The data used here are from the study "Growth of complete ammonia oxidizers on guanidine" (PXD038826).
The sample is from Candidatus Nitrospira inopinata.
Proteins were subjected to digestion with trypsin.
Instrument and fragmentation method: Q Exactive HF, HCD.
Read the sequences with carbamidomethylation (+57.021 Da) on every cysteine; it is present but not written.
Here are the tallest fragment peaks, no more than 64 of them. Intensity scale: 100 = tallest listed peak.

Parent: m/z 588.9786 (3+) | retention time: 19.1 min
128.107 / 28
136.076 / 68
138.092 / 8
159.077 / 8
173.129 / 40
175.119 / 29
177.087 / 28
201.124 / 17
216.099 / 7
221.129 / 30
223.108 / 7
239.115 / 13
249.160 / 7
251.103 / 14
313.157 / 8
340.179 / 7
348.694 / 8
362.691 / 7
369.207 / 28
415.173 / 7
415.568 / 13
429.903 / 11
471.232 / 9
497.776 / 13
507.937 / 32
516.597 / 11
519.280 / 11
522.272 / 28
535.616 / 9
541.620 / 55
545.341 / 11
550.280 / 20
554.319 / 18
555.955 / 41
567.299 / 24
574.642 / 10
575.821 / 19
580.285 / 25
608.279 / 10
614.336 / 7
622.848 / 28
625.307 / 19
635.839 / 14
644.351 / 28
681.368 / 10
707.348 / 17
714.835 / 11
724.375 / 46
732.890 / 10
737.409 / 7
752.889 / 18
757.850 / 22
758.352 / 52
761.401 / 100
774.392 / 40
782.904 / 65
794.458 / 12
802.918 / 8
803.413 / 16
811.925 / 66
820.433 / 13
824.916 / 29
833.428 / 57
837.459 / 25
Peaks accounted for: 175.12 y1 +R; 737.41 y6; 369.21 y6++; 519.28 y8++ +K[Carbamyl]E; 575.82 y9++ +L; 644.35 y10++ +H; 782.90 y13++ +GGY; 522.27 y13+++; 833.43 y14++ +T; 555.96 y14+++; 201.12 b2 +VT; 635.84 y10-NH3++; 774.39 y13-NH3++; 824.92 y14-NH3++; 173.13 a2; 216.10 internal-TGG; 415.17 internal-GGYH; 136.08 immonium Y
Peptide: VTGGYHLK[Carbamyl]ETGTRFR - uncertain; alternatively [Carbamyl]-VTGGYHLKETGTRFR - outside chance
The doubt is over which residue is modified.